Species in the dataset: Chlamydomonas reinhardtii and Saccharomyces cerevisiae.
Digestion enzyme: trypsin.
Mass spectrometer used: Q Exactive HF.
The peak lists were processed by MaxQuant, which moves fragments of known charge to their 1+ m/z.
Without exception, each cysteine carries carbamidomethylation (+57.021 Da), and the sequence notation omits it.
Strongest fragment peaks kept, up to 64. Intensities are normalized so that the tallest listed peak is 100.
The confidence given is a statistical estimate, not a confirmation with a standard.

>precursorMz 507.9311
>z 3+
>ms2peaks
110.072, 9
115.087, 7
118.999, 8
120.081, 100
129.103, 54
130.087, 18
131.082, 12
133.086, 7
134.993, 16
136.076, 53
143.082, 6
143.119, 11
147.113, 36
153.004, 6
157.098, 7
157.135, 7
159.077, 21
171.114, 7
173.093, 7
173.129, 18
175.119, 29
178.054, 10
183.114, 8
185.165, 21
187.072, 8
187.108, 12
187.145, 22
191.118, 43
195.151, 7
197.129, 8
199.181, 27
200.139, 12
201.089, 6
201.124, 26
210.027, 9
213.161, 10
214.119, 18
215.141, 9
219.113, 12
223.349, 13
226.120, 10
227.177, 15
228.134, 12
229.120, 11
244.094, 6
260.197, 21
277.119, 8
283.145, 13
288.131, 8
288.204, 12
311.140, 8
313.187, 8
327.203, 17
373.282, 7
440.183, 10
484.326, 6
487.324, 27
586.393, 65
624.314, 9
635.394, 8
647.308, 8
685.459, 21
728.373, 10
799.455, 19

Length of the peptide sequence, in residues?
Residue count: 14.

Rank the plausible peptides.
1) AFSAEDDTVVNIIK - 99%

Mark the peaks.
120.08  immonium F
129.10  y1-H2O
130.09  y1-NH3
147.11  y1
187.15  y3++
191.12  a2
219.11  b2
260.20  y2
288.13  b3-H2O
313.19  int. VVN
327.20  int. VNI
373.28  y3
487.32  y4
586.39  y5
685.46  y6

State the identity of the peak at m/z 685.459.
It is y6 at m/z 685.459: the last 6 residues (VVNIIK), charge 1+.